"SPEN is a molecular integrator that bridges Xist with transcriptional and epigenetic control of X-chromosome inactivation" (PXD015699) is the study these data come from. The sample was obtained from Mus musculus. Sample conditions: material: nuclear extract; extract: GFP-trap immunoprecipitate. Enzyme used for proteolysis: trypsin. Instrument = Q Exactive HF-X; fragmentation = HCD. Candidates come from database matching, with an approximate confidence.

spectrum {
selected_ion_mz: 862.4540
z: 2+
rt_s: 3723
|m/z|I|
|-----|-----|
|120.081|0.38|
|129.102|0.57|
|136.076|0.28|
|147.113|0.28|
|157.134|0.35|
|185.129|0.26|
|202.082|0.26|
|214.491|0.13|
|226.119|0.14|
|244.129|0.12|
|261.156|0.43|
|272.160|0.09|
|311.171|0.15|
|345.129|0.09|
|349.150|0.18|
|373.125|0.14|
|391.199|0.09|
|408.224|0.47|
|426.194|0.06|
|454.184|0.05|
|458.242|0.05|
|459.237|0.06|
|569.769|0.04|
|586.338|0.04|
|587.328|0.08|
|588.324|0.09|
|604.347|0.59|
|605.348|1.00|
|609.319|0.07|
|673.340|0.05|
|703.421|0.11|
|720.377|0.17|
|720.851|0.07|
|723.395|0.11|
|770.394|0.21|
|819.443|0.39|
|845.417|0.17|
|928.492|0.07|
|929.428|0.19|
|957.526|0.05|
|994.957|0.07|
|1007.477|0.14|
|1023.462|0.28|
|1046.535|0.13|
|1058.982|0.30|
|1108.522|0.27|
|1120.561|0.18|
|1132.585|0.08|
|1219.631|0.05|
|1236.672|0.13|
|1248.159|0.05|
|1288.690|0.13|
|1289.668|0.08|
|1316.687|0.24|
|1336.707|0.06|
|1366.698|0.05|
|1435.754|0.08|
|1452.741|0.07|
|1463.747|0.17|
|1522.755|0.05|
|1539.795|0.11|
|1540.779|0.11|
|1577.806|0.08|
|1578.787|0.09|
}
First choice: ALSSESFERLPVFNK, probability 0.99
Chemical formula: C78H122N20O24
Calculated monoisotopic mass: 1722.8941 Da
Bond coverage: 9 of 14
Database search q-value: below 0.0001
Protein match: [Pyruvate dehydrogenase (acetyl-transferring)] kinase isozyme 3, mitochondrial (Pdk3, Q922H2)
Protein positions: 360-374
Residues whose order the peaks leave open: A1-L2, S4-E5, S6-R9
Fragment annotation: 120.081 -> imm. F, 129.102 -> y1-H2O, 147.113 -> y1, 157.134 -> a2, 185.129 -> b2, 244.129 -> y2-NH3, 261.156 -> y2, 272.160 -> b3, 391.199 -> y3-NH3, 408.224 -> y3, 458.242 -> int PVFN, 587.328 -> y5-NH3, 604.347 -> y5, 609.319 -> b11++, 770.394 -> y13++, 1007.477 -> b9, 1120.561 -> b10, 1236.672 -> y10, 1288.690 -> a12, 1316.687 -> b12, 1435.754 -> a13, 1452.741 -> y12, 1463.747 -> b13, 1522.755 -> y13-NH3, 1539.795 -> y13, 1577.806 -> b14